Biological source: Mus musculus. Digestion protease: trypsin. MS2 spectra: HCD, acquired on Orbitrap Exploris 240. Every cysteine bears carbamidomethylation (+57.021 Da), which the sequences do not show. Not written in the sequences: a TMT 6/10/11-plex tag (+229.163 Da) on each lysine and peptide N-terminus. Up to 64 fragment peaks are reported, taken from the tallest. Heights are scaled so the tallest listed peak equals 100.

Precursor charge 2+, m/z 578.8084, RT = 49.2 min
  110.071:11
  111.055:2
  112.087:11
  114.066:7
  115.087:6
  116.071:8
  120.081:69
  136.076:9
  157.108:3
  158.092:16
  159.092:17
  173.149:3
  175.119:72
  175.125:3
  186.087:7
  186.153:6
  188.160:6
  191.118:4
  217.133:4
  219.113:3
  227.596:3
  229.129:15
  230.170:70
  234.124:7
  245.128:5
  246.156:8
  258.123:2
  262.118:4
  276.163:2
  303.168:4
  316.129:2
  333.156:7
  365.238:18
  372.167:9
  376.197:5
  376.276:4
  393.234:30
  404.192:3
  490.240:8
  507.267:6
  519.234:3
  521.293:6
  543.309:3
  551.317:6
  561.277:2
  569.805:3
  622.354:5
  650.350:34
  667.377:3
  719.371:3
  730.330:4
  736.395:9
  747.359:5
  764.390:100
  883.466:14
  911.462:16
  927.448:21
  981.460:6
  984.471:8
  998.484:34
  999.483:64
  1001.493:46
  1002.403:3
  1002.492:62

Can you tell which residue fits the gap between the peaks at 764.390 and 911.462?
Delta = 147.072; match: phenylalanine (F) (residue mass 147.068).

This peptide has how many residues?
The peptide is 7 residues long.

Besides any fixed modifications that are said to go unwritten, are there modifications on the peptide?
The answer is no.

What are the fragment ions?
| m/z | ion |
|---|---|
| 175.119 | y1 +R |
| 246.156 | y2 +A |
| 507.267 | y4 +NF |
| 393.234 | b1 +Y |
| 650.350 | b3 +WA |
| 764.390 | b4 +N |
| 911.462 | b5 +F |
| 157.108 | y1-H2O |
| 158.092 | y1-NH3 |
| 229.129 | y2-NH3 |
| 376.197 | y3-NH3 |
| 490.240 | y4-NH3 |
| 561.277 | y5-NH3 |
| 365.238 | a1 |
| 551.317 | a2 |
| 622.354 | a3 |
| 736.395 | a4 |
| 883.466 | a5 |
| 569.805 | p-H2O(2+) |
| 186.087 | internal AN |
| 191.118 | internal FA-CO |
| 219.113 | internal FA |
| 234.124 | internal NF-CO |
| 258.123 | internal WA |
| 262.118 | internal NF |
| 333.156 | internal ANF |
| 372.167 | internal WAN |
| 404.192 | internal ANFA |
| 519.234 | internal WANF |
| 112.087 | imm(R-NH3) |
| 120.081 | imm(F) |
| 136.076 | imm(Y) |
| 159.092 | imm(W) |
| 230.170 | tag ion |

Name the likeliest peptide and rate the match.
YWANFAR, probability 98%

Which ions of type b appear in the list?
b1, b3, b4 and b5.